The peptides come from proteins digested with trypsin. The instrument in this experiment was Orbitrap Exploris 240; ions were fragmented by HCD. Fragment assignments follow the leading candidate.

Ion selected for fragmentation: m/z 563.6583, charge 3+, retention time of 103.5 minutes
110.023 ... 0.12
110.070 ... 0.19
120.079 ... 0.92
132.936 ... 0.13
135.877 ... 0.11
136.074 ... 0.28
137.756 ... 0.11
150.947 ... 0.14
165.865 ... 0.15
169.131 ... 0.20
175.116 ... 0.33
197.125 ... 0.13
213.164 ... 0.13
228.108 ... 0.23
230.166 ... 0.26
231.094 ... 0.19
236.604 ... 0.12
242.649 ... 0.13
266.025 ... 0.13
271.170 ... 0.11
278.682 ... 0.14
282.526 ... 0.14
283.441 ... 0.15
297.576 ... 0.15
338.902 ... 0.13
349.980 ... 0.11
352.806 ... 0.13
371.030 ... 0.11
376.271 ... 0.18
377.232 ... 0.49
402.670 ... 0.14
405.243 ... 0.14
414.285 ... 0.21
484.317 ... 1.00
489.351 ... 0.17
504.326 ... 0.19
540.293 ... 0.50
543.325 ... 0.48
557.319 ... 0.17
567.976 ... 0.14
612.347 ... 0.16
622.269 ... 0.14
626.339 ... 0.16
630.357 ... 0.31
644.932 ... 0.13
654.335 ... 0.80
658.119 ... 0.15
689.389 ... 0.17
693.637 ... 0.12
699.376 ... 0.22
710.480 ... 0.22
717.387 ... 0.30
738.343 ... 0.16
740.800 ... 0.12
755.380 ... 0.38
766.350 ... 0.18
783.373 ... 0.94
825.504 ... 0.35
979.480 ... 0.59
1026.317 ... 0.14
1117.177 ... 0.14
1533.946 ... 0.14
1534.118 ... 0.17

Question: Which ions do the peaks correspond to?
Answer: F immonium (120.08) | y1 (175.12) | cleaved tag (230.17) | y2-NH3 (271.17) | b2 (414.29) | y4 (484.32) | b3 (543.33) | b4-H2O (612.35) | b4 (630.36) | a5 (689.39) | b5-H2O (699.38) | y6 (710.48) | b5 (717.39) | y7 (825.50) | b7 (979.48)

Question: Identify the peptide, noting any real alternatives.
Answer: [+229.1629]-IAESSFDLLPVIR (0.99)